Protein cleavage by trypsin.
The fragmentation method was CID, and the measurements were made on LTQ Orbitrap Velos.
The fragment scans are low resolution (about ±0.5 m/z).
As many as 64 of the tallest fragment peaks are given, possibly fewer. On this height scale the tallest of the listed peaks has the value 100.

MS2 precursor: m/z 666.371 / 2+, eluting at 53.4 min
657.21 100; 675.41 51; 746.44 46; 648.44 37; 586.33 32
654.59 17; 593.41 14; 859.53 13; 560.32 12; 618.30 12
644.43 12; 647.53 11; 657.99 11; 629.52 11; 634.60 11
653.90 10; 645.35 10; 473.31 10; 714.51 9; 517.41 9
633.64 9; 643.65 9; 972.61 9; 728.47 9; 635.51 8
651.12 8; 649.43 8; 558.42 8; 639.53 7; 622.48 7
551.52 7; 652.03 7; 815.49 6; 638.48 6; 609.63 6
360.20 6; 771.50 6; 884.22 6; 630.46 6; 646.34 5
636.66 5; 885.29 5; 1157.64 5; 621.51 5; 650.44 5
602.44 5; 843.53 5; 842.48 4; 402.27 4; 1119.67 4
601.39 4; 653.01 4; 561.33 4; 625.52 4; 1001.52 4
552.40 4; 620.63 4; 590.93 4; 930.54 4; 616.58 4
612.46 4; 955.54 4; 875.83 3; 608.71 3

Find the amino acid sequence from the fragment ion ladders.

With m/z 666.371 and charge 2+, the precursor has a neutral mass of 1330.727 Da.

y ladder as read from the C-terminus, with water plus a proton (19.018) as the base:
y ion 402.27: +383.25 = residues not identified by this step
y ion 517.41: +115.14 = D
y ion 618.30: +100.89 = T
y ion 675.41: +57.11 = G
y ion 746.44: +71.03 = A
y ion 859.53: +113.09 = L/I
y ion 972.61: +113.08 = L/I
y ion 1119.67: +147.06 = a gap consistent with F, or M(+15.99)
Final y -> MH+: 212.06 = a gap that could be D + P, or L/I + V

Reading the b ions from the N-terminus, with a proton (1.007) as the start:
b ion 360.20: +359.19 = residues not identified by this step
b ion 473.31: +113.11 = L/I
b ion 586.33: +113.02 = L/I
b ion 714.51: +128.18 = a gap that could be K/Q, or A + G
b ion 815.49: +100.98 = T
b ion 930.54: +115.05 = D
b ion 1157.64: +227.10 = a gap that could be A + R, or K/Q + V, or L/I + N
Remaining mass between the last b ion and MH+ - H2O: 156.08 = R

Putting the steps together: [gap 212.06][gap 147.06]LLAGTD[gap 227.10]R. This is not a full sequence. L = Leu or Ile.

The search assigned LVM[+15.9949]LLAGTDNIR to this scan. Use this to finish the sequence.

LV accounts for the 212.06 gap (calc. 212.152).
M[+15.9949] accounts for the 147.06 gap (calc. 147.035).
NI accounts for the 227.10 gap (calc. 227.127).
Calculated mass 1330.728 Da; observed 1330.727 Da.

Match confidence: 99%
Peak identities:
360.20 → b3
402.27 → y3
473.31 → b4
517.41 → y4
558.42 → a5
560.32 → y10^2+
586.33 → b5
618.30 → y5
639.53 → b6-H2O
657.21 → parent-H2O^2+
675.41 → y6
714.51 → b7
728.47 → y7-H2O
746.44 → y7
815.49 → b8
842.48 → y8-NH3
859.53 → y8
930.54 → b9
955.54 → y9-NH3
972.61 → y9
1119.67 → y10
1157.64 → b11